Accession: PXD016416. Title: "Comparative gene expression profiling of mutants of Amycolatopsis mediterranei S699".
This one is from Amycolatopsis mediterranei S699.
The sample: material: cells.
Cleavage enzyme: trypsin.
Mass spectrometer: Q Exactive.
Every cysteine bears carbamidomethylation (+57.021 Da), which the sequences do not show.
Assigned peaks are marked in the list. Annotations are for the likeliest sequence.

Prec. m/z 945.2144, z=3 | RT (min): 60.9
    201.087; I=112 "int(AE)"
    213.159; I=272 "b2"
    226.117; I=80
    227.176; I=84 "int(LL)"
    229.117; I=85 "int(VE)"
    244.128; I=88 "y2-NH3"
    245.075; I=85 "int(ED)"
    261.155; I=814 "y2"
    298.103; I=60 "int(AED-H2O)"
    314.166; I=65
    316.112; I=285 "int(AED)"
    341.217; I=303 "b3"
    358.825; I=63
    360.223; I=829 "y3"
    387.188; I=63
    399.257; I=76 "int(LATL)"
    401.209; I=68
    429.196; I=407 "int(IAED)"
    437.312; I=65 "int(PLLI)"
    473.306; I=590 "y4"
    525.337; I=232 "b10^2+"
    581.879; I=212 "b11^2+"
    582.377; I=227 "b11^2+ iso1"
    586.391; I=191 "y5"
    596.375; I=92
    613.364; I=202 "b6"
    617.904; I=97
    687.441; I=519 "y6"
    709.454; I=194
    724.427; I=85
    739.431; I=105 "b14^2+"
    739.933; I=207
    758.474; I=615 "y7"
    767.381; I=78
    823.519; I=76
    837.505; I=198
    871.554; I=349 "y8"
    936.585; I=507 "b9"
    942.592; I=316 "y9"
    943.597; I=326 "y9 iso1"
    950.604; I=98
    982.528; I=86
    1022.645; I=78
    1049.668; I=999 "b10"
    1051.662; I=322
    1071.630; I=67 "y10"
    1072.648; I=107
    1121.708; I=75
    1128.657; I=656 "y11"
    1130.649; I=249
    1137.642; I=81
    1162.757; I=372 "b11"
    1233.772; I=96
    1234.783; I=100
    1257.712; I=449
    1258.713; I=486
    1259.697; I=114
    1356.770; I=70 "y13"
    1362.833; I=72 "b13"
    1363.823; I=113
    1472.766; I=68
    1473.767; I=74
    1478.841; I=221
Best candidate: VIQSGKPLLIIAEDVEGEALATLIVNK
Confidence: 0.99
Elemental formula: C128H221N31O40
Calculated mass: 2832.6212 Da
Mass error: +0.1 ppm
Backbone bonds with an ion: 18 of 26
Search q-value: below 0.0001
Species: Amycolatopsis mediterranei
Order not shown by the fragments: V1-I2, S4-K6, P7-L9, A12-E13, V15-E16, N26-K27